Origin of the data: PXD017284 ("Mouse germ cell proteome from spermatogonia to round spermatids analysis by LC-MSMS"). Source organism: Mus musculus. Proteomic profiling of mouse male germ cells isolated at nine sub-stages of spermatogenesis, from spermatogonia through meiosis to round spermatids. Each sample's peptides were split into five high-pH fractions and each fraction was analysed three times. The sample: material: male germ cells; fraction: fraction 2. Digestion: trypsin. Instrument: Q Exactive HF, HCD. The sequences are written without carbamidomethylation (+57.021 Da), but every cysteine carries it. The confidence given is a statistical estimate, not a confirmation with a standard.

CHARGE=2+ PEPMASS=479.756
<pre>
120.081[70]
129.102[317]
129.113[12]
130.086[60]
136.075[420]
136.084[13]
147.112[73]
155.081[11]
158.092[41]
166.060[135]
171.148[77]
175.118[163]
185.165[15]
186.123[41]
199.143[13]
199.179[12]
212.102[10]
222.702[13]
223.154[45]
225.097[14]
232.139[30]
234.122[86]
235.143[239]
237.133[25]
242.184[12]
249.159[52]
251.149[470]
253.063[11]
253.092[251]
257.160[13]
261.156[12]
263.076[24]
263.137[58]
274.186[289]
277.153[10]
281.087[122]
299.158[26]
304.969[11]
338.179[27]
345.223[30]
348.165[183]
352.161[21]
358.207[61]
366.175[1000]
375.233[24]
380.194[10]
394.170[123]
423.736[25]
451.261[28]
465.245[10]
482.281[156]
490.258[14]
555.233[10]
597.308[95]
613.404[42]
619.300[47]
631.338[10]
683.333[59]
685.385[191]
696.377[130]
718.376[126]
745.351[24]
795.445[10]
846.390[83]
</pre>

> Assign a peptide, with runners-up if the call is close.
YVVN[Deamidated]HLGR
Reliability: confident, 99%

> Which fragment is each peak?
- R immonium, 129.11
- Y immonium, 136.08
- y1-NH3+, 158.09
- y1+, 175.12
- y2+, 232.14
- a2+, 235.14
- b2+, 263.14
- y5++, 299.16
- y3+, 345.22
- internal VN[Deamidated]H, 352.16
- internal N[Deamidated]HL, 366.18
- internal VN[Deamidated]HL, 465.25
- y4+, 482.28
- y5+, 597.31
- y6+, 696.38
- y7+, 795.45

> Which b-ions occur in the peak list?
b2.